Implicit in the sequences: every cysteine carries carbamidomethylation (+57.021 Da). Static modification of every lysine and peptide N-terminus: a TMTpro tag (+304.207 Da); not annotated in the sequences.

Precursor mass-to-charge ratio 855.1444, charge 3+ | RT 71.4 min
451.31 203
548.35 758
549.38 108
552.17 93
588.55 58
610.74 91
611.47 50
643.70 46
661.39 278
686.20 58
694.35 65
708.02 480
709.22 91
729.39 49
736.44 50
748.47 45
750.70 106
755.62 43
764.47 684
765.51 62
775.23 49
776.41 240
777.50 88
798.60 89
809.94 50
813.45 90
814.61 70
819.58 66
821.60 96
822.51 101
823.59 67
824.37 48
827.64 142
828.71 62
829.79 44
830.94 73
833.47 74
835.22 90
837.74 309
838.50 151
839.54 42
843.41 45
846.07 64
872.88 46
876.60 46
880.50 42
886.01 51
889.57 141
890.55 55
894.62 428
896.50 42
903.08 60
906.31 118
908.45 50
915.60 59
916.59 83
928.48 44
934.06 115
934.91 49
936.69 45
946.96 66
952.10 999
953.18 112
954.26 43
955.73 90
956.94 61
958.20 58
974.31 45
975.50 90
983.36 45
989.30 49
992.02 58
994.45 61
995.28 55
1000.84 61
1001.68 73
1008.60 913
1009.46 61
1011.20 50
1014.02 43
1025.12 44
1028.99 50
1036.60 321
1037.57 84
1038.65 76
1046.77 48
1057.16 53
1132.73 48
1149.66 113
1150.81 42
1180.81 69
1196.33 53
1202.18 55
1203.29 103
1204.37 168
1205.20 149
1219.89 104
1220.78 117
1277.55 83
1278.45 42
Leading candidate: SCPVVQSSQHLFLDLPK
Est. probability: 0.99
Runners-up: n/a
Modified residues: only the fixed ones
Calculated monoisotopic mass: 2562.4125 Da
Error: -0.4 ppm
Backbone bonds with an ion: 11 of 16
From protein: Methionine--tRNA ligase, cytoplasmic (MARS1, P56192)
Protein's organism: Homo sapiens
Order not shown by the fragments: S1-C2, P3-V4, V5-Q6, S7-Q9
Fragment assignments: y1 = 451.31, y2 = 548.35, y2 isotope = 549.38, b2 = 552.17, y3 = 661.39, y9(2+) or b10(2+) = 708.02, b4 = 748.47, b11(2+) = 764.47, y4 = 776.41, y4 isotope = 777.50, b12(2+) = 837.74, y5 = 889.57, y5 isotope = 890.55, b13(2+) = 894.62, y13(2+) = 908.45, b14(2+) = 952.10, b6 = 975.50, b15(2+) = 1008.60, y6 = 1036.60, y6 isotope = 1037.57, y7 = 1149.66, y7 isotope = 1150.81, b9 = 1277.55, b9 isotope = 1278.45

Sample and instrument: The sample originates from Homo sapiens. The digest was prepared with trypsin. Spectra from Orbitrap Eclipse, fragmentation method CID. Low-resolution MS/MS; allow 0.5 m/z on fragment masses.